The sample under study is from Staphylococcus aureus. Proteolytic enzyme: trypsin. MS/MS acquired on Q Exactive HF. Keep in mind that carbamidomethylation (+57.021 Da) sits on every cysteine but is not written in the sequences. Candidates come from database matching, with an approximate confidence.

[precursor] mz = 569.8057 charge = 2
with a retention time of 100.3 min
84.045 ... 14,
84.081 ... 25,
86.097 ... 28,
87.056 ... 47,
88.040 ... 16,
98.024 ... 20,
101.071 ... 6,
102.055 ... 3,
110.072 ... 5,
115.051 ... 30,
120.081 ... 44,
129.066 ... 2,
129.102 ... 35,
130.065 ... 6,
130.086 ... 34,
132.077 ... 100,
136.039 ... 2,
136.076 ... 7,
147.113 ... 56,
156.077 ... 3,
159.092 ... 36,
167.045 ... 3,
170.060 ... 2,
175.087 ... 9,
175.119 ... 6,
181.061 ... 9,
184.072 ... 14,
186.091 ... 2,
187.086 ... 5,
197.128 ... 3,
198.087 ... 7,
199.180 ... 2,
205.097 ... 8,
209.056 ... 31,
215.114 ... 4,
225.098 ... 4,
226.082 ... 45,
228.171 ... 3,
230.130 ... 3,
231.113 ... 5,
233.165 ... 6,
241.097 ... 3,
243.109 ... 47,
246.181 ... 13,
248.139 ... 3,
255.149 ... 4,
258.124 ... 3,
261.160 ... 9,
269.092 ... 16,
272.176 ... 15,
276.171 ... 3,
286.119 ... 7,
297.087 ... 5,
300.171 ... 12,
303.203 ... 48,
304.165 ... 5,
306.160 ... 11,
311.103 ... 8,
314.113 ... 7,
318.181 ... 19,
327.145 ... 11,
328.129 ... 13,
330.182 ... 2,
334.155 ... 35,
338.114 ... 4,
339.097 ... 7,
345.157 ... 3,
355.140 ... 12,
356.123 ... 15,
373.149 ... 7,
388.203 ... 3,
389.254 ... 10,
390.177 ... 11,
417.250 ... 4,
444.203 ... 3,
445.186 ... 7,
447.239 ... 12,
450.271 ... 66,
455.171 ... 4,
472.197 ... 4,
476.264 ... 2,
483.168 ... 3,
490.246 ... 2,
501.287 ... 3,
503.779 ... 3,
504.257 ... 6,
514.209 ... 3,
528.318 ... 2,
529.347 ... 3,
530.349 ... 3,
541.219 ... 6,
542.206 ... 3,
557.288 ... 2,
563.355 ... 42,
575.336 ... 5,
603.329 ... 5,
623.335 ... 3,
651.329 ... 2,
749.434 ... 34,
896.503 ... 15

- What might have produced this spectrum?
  {"NQFWLFGVK": "high"}

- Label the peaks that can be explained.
  147.113: y1
246.181: y2
303.203: y3
450.271: y4
563.355: y5
749.434: y6
896.503: y7
243.109: b2
390.177: b3
129.102: y1-H2O
130.086: y1-NH3
228.171: y2-H2O
225.098: b2-H2O
226.082: b2-NH3
373.149: b3-NH3
87.056: a1
215.114: a2
205.097: int. FG
233.165: int. LF-CO
261.160: int. LF
272.176: int. WL-CO
300.171: int. WL
304.165: int. FGV
306.160: int. FW-CO
318.181: int. LFG
334.155: int. FW
417.250: int. LFGV
447.239: int. FWL
504.257: int. WLFG
84.045: imm Q-NH3
84.081: imm K-NH3
86.097: imm L/I
101.071: imm Q
120.081: imm F
159.092: imm W

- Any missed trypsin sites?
  Zero missed sites.

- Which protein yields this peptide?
  Multifunctional fusion protein (secD, A0A8G2HXI3), residues 420 to 428 (shared; other genes: 4).